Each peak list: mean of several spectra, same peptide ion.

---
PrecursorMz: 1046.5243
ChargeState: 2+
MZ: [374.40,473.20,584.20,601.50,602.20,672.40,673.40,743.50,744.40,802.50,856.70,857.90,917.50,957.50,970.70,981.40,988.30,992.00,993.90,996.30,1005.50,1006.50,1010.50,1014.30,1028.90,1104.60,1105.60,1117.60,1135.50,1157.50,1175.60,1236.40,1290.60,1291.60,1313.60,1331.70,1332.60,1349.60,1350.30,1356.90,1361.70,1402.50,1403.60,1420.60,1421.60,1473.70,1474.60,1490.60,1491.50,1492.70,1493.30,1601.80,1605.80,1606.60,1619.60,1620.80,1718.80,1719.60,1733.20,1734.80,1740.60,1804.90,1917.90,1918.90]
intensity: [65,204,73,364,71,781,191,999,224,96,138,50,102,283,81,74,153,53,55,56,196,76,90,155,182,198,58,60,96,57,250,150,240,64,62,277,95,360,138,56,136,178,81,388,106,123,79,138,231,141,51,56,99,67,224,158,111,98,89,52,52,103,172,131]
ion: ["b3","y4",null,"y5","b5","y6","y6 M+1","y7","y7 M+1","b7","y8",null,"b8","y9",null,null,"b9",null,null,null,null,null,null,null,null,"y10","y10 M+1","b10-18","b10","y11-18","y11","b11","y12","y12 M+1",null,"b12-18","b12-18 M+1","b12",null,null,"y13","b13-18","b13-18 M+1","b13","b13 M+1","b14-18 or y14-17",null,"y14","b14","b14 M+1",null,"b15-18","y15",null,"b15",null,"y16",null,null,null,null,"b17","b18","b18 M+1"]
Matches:
  M(+15.99)IILDEADAM(+15.99)TLAAQNALR [very high]
Calculated mass: 2091.0340 Da
Matched intensity: 80%
Cleavages seen: 15 of 18
Protein's organism: Schizosaccharomyces pombe
Order not shown by the fragments: M1-I3, N16-A17

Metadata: Sample: Schizosaccharomyces pombe. Precursors were fragmented using CID. Fragment tolerance: 0.5 m/z.